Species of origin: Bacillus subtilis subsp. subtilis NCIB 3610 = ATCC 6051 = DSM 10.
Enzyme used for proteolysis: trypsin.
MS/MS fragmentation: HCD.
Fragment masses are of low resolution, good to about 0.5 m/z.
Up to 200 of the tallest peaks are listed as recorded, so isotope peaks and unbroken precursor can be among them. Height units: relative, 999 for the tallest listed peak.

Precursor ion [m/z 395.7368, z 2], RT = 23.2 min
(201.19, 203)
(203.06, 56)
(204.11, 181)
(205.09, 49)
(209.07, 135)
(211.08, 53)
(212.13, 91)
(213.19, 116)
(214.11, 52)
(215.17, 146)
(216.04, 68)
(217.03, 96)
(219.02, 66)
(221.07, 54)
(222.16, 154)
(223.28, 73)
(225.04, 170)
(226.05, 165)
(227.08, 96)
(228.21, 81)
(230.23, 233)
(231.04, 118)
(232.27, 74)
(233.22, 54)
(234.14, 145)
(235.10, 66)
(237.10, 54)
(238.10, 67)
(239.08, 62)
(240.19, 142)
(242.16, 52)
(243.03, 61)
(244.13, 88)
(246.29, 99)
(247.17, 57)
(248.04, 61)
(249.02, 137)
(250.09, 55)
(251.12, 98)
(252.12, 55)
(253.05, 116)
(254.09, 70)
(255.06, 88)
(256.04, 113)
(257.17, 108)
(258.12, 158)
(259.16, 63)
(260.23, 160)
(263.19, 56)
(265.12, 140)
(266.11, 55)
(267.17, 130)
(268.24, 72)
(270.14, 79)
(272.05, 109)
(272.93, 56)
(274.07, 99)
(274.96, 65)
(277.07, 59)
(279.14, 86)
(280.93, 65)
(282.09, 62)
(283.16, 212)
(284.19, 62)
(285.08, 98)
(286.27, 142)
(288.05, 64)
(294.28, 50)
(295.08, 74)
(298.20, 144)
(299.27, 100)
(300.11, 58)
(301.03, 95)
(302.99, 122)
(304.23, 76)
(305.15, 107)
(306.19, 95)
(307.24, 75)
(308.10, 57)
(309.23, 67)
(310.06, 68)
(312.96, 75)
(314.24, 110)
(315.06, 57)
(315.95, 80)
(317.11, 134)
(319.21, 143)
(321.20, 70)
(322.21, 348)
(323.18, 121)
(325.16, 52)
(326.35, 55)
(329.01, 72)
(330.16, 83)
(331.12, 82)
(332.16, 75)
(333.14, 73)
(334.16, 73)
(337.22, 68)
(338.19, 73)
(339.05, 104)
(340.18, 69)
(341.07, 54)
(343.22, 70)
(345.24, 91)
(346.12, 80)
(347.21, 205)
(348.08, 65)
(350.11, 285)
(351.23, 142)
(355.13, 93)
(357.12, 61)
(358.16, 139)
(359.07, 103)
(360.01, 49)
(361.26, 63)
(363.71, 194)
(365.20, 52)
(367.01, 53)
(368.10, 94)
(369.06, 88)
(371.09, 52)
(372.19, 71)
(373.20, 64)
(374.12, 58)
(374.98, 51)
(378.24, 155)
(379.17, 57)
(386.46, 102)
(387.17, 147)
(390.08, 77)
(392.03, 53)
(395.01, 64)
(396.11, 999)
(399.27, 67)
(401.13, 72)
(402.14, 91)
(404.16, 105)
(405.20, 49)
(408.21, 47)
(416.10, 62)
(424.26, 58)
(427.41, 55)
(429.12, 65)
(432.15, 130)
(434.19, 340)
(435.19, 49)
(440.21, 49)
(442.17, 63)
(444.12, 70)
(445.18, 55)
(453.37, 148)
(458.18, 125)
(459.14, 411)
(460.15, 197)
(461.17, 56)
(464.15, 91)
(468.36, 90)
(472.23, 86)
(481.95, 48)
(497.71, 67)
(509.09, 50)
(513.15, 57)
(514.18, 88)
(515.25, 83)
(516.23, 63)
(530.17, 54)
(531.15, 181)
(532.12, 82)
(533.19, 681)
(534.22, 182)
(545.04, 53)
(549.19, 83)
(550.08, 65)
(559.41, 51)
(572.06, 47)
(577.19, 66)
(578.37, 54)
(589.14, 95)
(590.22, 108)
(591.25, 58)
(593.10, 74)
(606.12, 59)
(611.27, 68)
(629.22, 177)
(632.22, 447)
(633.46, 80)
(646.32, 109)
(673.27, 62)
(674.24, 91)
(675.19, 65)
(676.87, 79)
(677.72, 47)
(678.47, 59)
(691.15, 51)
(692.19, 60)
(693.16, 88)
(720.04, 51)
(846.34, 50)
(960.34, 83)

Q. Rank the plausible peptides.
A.
- SAVVSSLK 95%

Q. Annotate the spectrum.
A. 260.23 y2; 347.21 y3; 434.19 y4; 533.19 y5; 632.22 y6; 258.12 b3; 357.12 b4; 444.12 b5; 531.15 b6; 242.16 y2-H2O; 230.23 a3; 435.19 y4 M+1; 532.12 b6 M+1; 534.22 y5 M+1

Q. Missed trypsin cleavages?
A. Missed cleavages: none.

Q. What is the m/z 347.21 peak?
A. m/z 347.21 = y3; the last 3 residues (SLK), charge 1+.